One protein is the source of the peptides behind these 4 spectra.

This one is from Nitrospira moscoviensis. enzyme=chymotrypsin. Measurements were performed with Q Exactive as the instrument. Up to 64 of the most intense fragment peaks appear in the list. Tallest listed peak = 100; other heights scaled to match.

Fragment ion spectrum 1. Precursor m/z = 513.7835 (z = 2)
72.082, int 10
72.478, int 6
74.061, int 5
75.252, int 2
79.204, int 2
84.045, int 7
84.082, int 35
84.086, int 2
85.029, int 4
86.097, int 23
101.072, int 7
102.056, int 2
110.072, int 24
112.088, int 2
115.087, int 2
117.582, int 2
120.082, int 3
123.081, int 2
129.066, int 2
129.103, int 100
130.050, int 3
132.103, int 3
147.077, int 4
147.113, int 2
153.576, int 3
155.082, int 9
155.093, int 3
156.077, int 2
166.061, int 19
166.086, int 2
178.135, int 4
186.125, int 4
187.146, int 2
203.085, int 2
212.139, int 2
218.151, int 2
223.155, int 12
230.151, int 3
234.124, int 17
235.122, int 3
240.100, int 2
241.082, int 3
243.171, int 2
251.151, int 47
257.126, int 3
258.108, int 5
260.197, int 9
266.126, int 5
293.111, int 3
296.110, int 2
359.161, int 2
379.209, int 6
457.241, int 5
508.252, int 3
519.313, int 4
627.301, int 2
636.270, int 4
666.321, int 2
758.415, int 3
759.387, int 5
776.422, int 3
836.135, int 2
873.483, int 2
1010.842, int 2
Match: LHQETGTKL (99%)
Assigned peaks:
74.061	imm. T
84.045	imm. E-H2O
84.082	imm. K-NH3
86.097	imm. L/I
101.072	imm. Q
102.056	imm. E
110.072	imm. H
132.103	y1
223.155	a2
243.171	y2-NH3
251.151	b2
260.197	y2
379.209	b3
457.241	y8++
508.252	b4
519.313	y5
666.321	b6
759.387	y7-NH3
776.422	y7

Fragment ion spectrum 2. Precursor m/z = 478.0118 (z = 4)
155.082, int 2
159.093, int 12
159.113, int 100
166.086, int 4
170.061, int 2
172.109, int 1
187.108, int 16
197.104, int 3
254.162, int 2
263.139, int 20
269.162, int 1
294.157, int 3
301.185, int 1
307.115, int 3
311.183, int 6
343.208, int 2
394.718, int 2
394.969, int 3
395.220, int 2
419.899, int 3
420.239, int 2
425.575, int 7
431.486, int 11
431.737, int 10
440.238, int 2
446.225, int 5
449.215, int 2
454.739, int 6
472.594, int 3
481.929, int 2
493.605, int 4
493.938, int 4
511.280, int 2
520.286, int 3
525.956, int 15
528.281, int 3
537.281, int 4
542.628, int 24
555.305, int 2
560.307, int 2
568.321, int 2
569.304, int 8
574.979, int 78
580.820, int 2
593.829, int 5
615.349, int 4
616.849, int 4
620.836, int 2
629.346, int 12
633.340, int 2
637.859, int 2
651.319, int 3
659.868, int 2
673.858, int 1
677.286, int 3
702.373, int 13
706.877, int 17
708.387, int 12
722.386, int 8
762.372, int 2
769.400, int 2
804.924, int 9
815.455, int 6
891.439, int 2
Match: SVPGRPENTRLPRWPF (99%)
Assigned peaks:
155.082	internal-PG
159.093	imm. W
159.113	a2
166.086	y1
187.108	b2
254.162	internal-RP
263.139	y2
311.183	internal-PGR
431.486	y14++++
431.737	y14++++ isotope
440.238	internal-PRW
449.215	y3
537.281	internal-PGRPE
542.628	y13+++
574.979	y14+++
593.829	y9++
651.319	internal-PGRPEN
702.373	y5
706.877	y11++
804.924	y13-NH3++
815.455	y6

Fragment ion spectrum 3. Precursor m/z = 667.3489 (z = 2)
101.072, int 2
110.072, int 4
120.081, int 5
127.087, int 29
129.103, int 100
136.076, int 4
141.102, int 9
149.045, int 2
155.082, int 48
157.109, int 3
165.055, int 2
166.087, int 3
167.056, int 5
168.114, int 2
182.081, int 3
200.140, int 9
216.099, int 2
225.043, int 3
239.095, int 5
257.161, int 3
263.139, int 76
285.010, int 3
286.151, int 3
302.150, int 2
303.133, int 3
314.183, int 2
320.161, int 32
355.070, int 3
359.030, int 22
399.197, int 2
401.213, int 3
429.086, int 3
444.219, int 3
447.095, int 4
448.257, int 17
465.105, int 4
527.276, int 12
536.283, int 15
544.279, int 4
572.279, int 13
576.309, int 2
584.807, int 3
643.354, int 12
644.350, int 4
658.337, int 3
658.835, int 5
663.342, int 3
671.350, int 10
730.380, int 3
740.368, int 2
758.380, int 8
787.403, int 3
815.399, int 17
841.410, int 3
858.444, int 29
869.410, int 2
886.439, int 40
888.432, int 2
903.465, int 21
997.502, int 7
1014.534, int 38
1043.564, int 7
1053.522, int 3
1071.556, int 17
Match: RESAQVSGAKGPF (99%)
Assigned peaks:
101.072	imm. Q
120.081	imm. F
127.087	internal-GP-CO
155.082	internal-GP
166.087	y1
200.140	internal-AK
216.099	internal-SGA
257.161	internal-GAK
263.139	y2
286.151	b2
302.150	y3-H2O
314.183	internal-GAKG
320.161	y3
399.197	b8-H2O++
444.219	b4
448.257	y4
527.276	b11-H2O++
536.283	b11++
572.279	b5
576.309	y6
584.807	b12++
643.354	a6
658.337	precursor-H2O++
658.835	precursor-NH3++
663.342	y7
671.350	b6
730.380	a7
740.368	b7-H2O
758.380	b7
787.403	a8
815.399	b8
858.444	a9
869.410	b9-NH3
886.439	b9
997.502	b10-NH3
1014.534	b10
1043.564	a11
1071.556	b11

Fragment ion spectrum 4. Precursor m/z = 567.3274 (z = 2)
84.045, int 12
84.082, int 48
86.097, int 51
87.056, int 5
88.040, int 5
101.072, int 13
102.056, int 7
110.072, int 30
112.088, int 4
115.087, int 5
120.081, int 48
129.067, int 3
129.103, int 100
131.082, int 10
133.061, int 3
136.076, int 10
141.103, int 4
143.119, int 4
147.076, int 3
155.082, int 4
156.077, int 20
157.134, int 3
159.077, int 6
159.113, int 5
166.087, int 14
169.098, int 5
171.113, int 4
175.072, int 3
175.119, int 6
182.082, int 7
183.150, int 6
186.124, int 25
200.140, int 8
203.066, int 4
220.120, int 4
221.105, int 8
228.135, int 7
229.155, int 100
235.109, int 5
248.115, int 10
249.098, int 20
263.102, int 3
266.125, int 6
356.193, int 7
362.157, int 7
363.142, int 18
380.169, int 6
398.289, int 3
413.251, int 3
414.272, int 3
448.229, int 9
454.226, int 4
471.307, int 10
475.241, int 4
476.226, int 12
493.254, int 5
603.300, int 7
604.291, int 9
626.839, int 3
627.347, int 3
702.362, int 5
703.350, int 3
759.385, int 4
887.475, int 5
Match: QHNIQVGKPL (99%)
Assigned peaks:
84.045	imm. Q-NH3
84.082	imm. K-NH3
86.097	imm. L/I
87.056	imm. N
101.072	a1
110.072	imm. H
186.124	internal-GK
200.140	internal-NI-CO
228.135	internal-NI
229.155	y2
248.115	b2-H2O
249.098	b2-NH3
266.125	b2
356.193	internal-NIQ
362.157	b3-H2O
363.142	b3-NH3
380.169	b3
413.251	internal-QVGK
414.272	y4
475.241	b4-H2O
476.226	b4-NH3
493.254	b4
603.300	b5-H2O
604.291	b5-NH3
702.362	b6-H2O
703.350	b6-NH3
759.385	b7-H2O
887.475	b8-H2O

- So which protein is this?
  Putative Vitamin B12 transporter BtuB (NITMOv2_1830, A0A0K2GBC1).

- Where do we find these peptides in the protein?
  RESAQVSGAKGPF (188-200), QHNIQVGKPL (359-368), LHQETGTKL (440-448), SVPGRPENTRLPRWPF (567-582).

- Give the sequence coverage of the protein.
  Covered residues: 48/674 (7%).